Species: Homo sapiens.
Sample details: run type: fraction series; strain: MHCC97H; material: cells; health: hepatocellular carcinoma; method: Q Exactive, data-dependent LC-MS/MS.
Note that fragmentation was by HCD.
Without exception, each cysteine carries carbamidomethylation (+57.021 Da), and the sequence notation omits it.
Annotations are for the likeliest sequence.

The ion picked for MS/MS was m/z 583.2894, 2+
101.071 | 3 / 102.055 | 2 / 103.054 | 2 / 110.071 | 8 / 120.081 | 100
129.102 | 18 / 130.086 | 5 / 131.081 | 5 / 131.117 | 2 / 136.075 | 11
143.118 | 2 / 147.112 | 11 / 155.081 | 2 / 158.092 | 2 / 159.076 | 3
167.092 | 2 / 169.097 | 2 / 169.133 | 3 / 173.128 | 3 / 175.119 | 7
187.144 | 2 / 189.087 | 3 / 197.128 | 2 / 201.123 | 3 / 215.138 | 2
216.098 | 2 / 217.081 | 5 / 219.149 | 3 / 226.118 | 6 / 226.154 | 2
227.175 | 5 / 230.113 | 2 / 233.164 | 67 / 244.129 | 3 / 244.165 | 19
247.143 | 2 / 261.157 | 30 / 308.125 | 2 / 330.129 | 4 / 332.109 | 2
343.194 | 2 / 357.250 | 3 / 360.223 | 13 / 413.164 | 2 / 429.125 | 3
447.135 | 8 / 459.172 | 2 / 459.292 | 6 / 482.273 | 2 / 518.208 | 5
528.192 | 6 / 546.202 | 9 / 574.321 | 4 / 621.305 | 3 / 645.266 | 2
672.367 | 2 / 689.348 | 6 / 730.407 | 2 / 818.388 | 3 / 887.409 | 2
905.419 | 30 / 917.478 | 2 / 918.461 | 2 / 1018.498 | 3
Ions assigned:
147.112	y1 +K
360.223	y3 +VN
459.292	y4 +V
574.321	y5 +D
689.348	y6 +D
818.388	y7 +E
1018.498	y9 +LS
261.157	b2 +FL
905.419	b8
129.102	y1-H2O
130.086	y1-NH3
244.129	y2-NH3
343.194	y3-NH3
887.409	b8-H2O
233.164	a2
173.128	int LS-CO
189.087	int SE-CO
201.123	int LS
217.081	int SE
330.129	int DDV
332.109	int SED
447.135	int SEDD
459.172	int EDDV
102.055	imm. E
120.081	imm. F
Plausible peptides: {"FLSEDDVVNK": "99%"}
PTMs: none
Elemental formula: C51H80N12O19
Calculated monoisotopic mass: 1164.5663 Da
Cleavages seen: 9 of 9
From protein: Ubiquitin-like modifier-activating enzyme 6 (UBA6, A0AVT1)
Taxon: Homo sapiens